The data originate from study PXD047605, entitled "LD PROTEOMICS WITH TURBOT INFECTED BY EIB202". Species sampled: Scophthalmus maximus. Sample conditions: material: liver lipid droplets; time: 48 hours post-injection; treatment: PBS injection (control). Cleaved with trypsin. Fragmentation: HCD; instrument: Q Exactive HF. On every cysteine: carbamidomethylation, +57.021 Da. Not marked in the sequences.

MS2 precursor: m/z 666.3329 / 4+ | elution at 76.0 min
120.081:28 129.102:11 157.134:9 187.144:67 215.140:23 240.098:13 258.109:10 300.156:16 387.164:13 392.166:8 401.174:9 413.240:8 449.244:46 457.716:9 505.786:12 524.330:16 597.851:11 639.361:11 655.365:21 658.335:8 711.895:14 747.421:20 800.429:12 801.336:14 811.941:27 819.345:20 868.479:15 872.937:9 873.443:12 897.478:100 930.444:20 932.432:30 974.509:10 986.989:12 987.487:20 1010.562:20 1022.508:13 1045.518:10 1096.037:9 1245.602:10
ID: TIEQFALDVCNHFLTSFN[Deamidated]HVLR
ID confidence: strong, 90%
Theoretical neutral mass: 2661.3010 Da
Bond coverage: 10 of 21
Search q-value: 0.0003
Measured neutral mass: 2661.302 Da
Assigned peaks:
| m/z | ion |
|---|---|
| 524.330 | y4 |
| 639.361 | y5 |
| 873.443 | y7 |
| 974.509 | y8 |
| 872.937 | y14++ |
| 930.444 | y15++ |
| 986.989 | y16++ |
| 658.335 | y16+++ |
| 1022.508 | y17++ |
| 1096.037 | y18++ |
| 215.140 | b2 |
| 187.144 | a2 |
| 300.156 | int. ALD |
| 449.244 | int. FLTS |
| 120.081 | imm(F) |
| 987.487 | y16++ iso1 |